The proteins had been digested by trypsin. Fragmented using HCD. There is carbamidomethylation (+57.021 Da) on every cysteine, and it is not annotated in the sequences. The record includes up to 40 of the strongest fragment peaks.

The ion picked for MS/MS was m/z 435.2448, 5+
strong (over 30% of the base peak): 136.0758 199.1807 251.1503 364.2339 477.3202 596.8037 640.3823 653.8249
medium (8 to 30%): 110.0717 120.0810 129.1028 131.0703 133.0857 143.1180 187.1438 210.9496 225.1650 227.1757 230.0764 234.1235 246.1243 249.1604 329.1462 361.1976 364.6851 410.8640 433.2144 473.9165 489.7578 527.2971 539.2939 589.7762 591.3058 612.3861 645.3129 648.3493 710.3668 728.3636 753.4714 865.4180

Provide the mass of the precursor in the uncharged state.
Computed: 2171.188 Da. Method: (m/z − 1.00728) × 5.

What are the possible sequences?
LHLIYLINDVLHHCQRK
Posterior probability: 99%

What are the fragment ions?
{"imm. H": 110.0717, "y1-H2O": 129.1028, "imm. Y": 136.0758, "internal-LI-CO": 199.1807, "internal-LI": 227.1757, "internal-ND": 230.0764, "b2": 251.1503, "internal-NDV": 329.1462, "b3": 364.2339, "y5++": 364.6851, "y6++": 433.2144, "y11+++": 473.9165, "b4": 477.3202, "y7++": 489.7578, "internal-HLIY": 527.2971, "y8++": 539.2939, "y4": 591.3058, "y9++": 596.8037, "a5": 612.3861, "b5": 640.3823, "y10-NH3++": 645.3129, "y10++": 653.8249, "y11++": 710.3668, "y5": 728.3636, "b6": 753.4714, "y6": 865.4180}

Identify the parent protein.
Calcium homeostasis endoplasmic reticulum protein (CHERP, Q8IWX8), residues 212 to 228.

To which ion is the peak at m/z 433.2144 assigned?
m/z 433.2144 is y6++: the last 6 residues (HHCQRK), charge 2+.

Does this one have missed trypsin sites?
1; cleavage was missed after R16.